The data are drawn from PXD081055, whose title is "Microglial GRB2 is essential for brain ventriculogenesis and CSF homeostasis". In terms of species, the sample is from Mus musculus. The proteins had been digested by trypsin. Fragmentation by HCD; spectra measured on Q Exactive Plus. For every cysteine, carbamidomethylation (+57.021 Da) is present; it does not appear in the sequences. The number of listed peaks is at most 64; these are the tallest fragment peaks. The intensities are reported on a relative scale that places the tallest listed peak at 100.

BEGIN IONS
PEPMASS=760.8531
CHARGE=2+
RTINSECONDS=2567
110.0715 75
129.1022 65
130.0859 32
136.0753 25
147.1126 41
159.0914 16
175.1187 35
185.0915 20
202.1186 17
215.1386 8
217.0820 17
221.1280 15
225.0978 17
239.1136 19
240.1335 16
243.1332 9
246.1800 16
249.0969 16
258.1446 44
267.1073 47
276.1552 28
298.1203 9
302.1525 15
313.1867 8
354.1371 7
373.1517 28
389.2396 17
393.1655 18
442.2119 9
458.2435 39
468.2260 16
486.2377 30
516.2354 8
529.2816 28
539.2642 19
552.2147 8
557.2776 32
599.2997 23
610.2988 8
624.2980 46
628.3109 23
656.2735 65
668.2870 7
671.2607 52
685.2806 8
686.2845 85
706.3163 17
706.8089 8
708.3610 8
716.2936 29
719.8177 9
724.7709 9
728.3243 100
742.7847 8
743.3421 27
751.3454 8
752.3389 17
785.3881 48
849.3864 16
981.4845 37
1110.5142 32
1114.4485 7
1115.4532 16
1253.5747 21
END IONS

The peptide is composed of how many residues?
12 residues.

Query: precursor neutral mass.
1519.692 Da = 2 × (m/z − 1.00728).

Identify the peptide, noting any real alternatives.
WSHEYQEATIEK
Match probability: 99%

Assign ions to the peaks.
110.0715 (immonium H); 129.1022 (y1-H2O); 130.0859 (y1-NH3); 136.0753 (immonium Y); 147.1126 (y1); 159.0914 (immonium W); 258.1446 (y2-H2O); 276.1552 (y2); 389.2396 (y3); 393.1655 (b3-H2O); 624.2980 (y10(2+)); 752.3389 (parent-NH3(2+)); 981.4845 (y8); 1114.4485 (b9-H2O)

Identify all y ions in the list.
y1, y2, y3, y8 and y10.